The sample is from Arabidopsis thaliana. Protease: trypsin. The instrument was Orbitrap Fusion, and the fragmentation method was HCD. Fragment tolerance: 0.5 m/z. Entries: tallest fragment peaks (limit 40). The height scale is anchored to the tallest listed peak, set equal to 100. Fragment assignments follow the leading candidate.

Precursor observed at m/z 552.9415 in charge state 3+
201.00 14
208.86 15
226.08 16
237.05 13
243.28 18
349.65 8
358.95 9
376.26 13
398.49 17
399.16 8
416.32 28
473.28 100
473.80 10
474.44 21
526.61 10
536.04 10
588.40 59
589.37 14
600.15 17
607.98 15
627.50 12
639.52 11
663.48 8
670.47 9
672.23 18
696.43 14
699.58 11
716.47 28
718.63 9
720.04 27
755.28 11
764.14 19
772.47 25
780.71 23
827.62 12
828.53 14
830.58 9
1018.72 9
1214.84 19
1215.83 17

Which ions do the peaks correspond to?
y4 416.32
y4++ 208.86
y5 473.28
y6 588.40
y7 716.47
y7++ 358.95
y8 830.58
y10 1018.72
y12 1214.84
y12++ 607.98
y13++ 672.23
y15++ 772.47
b6 639.52
b7 696.43
b8 827.62
y14-H2O++ 720.04
y6 isotope 589.37
y12 isotope 1215.83

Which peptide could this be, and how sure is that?
#1 LSNKPVGMNQDGPGSR 0.99

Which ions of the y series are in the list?
y4, y5, y6, y7, y8, y10, y12, y13 and y15.